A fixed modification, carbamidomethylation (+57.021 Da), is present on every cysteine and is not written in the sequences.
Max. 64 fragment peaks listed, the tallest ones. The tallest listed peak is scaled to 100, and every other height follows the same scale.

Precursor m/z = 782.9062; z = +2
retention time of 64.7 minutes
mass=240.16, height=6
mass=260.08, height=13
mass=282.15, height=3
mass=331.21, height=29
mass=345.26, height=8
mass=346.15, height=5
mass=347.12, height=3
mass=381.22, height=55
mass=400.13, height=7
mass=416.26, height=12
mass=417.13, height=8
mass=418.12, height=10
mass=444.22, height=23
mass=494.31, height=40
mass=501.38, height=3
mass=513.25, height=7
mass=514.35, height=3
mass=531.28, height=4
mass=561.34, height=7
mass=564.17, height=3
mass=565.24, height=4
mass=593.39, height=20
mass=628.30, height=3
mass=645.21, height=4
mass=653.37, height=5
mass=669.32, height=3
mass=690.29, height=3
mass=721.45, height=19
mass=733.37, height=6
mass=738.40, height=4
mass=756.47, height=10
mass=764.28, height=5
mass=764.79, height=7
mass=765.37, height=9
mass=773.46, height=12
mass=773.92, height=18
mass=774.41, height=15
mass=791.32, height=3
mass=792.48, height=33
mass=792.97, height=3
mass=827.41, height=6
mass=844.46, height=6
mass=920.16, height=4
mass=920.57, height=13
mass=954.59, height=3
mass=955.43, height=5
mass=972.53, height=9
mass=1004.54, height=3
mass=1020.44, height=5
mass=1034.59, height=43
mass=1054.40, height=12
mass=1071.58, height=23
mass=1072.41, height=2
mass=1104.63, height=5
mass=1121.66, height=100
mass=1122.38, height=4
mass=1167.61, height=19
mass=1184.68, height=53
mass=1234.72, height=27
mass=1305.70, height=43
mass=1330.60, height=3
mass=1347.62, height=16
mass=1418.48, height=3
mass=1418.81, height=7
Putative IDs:
#1 VCALSNQAQVIYAK (prob. 0.99)
Modified residues: only the fixed ones
Elemental formula: C68H113N19O21S
Theoretical neutral mass: 1563.8079 Da
Error: -6.4 ppm
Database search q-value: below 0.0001
From protein: P-type Ca(2+) transporter (AB1Y20_021595, A0AB34JMQ3)
Peak identities:
1121.66 → y10
381.22 → y3
1184.68 → b11
1305.70 → y12
1034.59 → y9
494.31 → y4
792.48 → y7
331.21 → b3
1234.72 → y11
1071.58 → b10
444.22 → b4
593.39 → y5
1167.61 → b11-NH3
721.45 → y6
773.92 → p-H2O²⁺
1347.62 → b12
260.08 → b2
920.57 → y8
773.46 → b7
416.26 → a4
756.47 → b7-NH3
972.53 → b9
561.34 → y10²⁺
513.25 → b5-H2O
1418.81 → b13
827.41 → b8-NH3
733.37 → y13²⁺
844.46 → b8
955.43 → b9-NH3
1104.63 → y10-NH3
653.37 → y12²⁺
531.28 → b5
645.21 → b6
514.35 → b5-H2O isotope
628.30 → b6-NH3
1330.60 → b12-NH3
954.59 → b9-H2O
1072.41 → b10 isotope

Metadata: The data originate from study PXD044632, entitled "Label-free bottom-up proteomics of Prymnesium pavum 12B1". Species of origin: Prymnesium parvum. Conditions of this sample: strain: 12B1; material: lyophilized cell pellet; extract: tryptic peptides (urea/SDS lysate). The digestion used trypsin. These are CID spectra acquired on Orbitrap Fusion. Fragment tolerance: 0.5 m/z.